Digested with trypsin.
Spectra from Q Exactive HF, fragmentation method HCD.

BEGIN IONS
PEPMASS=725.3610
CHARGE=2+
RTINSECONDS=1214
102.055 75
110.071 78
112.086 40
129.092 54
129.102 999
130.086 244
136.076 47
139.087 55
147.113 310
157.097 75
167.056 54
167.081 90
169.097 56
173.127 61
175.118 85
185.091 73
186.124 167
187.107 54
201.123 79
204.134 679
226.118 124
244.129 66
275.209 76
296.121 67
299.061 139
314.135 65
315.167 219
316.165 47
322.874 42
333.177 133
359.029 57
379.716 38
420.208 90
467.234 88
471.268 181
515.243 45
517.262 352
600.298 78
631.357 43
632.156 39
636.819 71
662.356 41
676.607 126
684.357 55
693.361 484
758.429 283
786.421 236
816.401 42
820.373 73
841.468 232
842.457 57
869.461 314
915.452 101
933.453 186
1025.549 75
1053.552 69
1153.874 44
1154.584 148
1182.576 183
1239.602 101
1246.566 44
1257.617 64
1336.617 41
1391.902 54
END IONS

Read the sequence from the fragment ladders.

The precursor's neutral mass is 1448.707 Da, given m/z 725.3610 and charge 2+.

For the y series, read from the C-terminus and start from water plus a proton (19.018):
y1 147.113: +128.095 = K
y2 204.134: +57.021 = G
y3 333.177: +129.043 = E
y4 420.208: +87.031 = S
y5 517.262: +97.054 = P
y? 1336.617: +819.355 = a stretch of undetermined residues
Gap between the last y ion and the whole peptide (MH+): 113.10 = L/I

b ions, from the N-terminus, starting at a proton (1.007):
b2 201.123: +200.116 = a gap that fits L/I + S, or T + V (order open)
b3 315.167: +114.044 = N
b4 471.268: +156.101 = R
b? 786.421: +315.153 = a stretch of undetermined residues
b? 933.453: +147.032 = M(+15.99)

The complement of y 1336.617 lies 87.02 from b 201.123: S

Putting the steps together: LSNR{315.153}M[+15.9949]PSEGK. This is not a full sequence. Read L as L or I.

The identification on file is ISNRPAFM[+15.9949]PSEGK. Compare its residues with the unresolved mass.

- PAF: calculated 315.158, observed 315.153
Its calculated mass is 1448.708 Da, and the precursor gives 1448.707.

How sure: 0.99
Explained peaks: imm(E) at 102.055 | imm(R-NH3) at 112.086 | y1-H2O at 129.102 | y1-NH3 at 130.086 | y1 at 147.113 | a2 at 173.127 | y2-H2O at 186.124 | y2-NH3 at 187.107 | b2 at 201.123 | y2 at 204.134 | internal-PSE at 314.135 | b3 at 315.167 | internal-PAF at 316.165 | y3 at 333.177 | y4 at 420.208 | b8++ at 467.234 | b4 at 471.268 | y5 at 517.262 | y6-CH4SO at 600.298 | parent-CH4SO++ at 693.361 | a7 at 758.429 | b7 at 786.421 | b8-CH4SO at 869.461 | b8-H2O at 915.452 | b8 at 933.453 | b10-CH4SO at 1053.552 | b12-CH4SO at 1239.602 | y12 at 1336.617